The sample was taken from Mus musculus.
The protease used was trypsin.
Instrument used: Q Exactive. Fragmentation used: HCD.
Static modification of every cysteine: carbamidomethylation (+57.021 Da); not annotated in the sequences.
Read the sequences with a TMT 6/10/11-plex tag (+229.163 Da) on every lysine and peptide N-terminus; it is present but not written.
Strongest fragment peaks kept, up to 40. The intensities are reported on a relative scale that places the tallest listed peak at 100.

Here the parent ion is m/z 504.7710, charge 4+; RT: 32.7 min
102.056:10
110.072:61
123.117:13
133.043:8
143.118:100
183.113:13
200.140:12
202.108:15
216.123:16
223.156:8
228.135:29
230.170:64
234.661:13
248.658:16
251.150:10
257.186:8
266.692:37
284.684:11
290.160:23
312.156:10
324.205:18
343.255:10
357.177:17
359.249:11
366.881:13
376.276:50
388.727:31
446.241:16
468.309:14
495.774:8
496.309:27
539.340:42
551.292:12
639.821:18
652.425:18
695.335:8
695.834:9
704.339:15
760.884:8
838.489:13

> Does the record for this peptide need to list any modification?
Yes, the peptide bears oxidation on H2.

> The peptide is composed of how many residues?
12 amino acid residues.

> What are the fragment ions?
376.28 -> y1+ +K, 266.69 -> y2++ +R, 324.21 -> y3++ +D, 388.73 -> y4++ +E, 446.24 -> y5++ +D, 495.77 -> y6++ +V, 639.82 -> y8++ +CQ, 704.34 -> y9++ +E, 760.88 -> y10++ +L, 343.26 -> b1+ +I, 496.31 -> b2+ +H(ox), 248.66 -> b2++, 359.25 -> y1-NH3+, 551.29 -> y7-NH3++, 695.34 -> y9-H2O++, 695.83 -> y9-NH3++, 468.31 -> a2+, 200.14 -> internal QV-CO, 228.14 -> internal QV, 102.06 -> Imm-E, 110.07 -> Imm-H, 133.04 -> Imm-C(cam), 230.17 -> cleaved tag

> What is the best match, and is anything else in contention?
IH(ox)LECQVDEDRK (good, 90%)

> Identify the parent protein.
Titin (Ttn, A2ASS6), residues 4549 to 4560.

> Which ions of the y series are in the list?
y1, y2, y3, y4, y5, y6, y8, y9 and y10.

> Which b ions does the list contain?
b1 and b2.

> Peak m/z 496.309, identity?
m/z 496.309 represents b2+, namely the first 2 residues (IH), charge 1+.